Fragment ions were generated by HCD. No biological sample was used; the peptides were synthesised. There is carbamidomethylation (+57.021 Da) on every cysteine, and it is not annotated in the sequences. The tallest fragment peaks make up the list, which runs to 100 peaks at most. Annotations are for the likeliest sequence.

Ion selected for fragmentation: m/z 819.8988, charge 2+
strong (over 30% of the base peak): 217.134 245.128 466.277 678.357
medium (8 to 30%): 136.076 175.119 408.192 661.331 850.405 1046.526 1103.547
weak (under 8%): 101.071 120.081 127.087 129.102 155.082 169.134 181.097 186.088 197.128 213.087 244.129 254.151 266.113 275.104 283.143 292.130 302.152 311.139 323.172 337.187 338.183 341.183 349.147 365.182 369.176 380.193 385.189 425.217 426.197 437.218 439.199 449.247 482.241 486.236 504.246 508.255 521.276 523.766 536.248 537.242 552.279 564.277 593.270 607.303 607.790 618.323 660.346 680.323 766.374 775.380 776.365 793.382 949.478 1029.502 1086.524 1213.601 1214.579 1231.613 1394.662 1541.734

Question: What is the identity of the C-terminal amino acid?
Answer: R (arginine).

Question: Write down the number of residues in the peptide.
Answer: 14 amino acid residues.

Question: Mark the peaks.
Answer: {"175.12": "y1", "338.18": "y2", "466.28": "y3", "678.36": "y5", "793.38": "y6", "850.41": "y7", "949.48": "y8", "1046.53": "y9", "523.77": "y9^2", "1103.55": "y10", "552.28": "y10^2", "1231.61": "y11", "1394.66": "y12", "1541.73": "y13", "245.13": "b2", "408.19": "b3", "536.25": "b4", "593.27": "b5", "449.25": "y3-NH3", "564.28": "y4-NH3", "660.35": "y5-H2O", "661.33": "y5-NH3", "775.38": "y6-H2O", "776.37": "y6-NH3", "1029.50": "y9-NH3", "1086.52": "y10-NH3", "1213.60": "y11-H2O", "1214.58": "y11-NH3", "607.30": "y11-H2O^2", "607.79": "y11-NH3^2", "217.13": "a2", "380.19": "a3", "508.26": "a4", "127.09": "GP-CO internal", "155.08": "GP internal", "169.13": "PV-CO internal", "186.09": "QG internal", "197.13": "PV internal", "213.09": "DP internal", "244.13": "DK internal", "254.15": "GPV internal", "283.14": "FY-CO internal", "292.13": "YQ internal", "311.14": "FY internal", "341.18": "PDK internal", "369.18": "PVGD internal", "439.20": "FYQ internal", "504.25": "PDKY internal", "101.07": "Q immonium", "120.08": "F immonium", "136.08": "Y immonium"}

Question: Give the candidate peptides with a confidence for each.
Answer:
- PFYQGPVGDPDKYR (prob. 99%)

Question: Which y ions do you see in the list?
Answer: y1, y2, y3, y5, y6, y7, y8, y9, y10, y11, y12 and y13.

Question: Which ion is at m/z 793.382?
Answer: m/z 793.382 is assigned as y6, that is, the last 6 residues (DPDKYR), charge 1+.

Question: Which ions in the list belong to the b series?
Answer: b2, b3, b4 and b5.

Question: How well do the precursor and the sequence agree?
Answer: Error in ppm: -0.5 (calculated m/z 819.8992).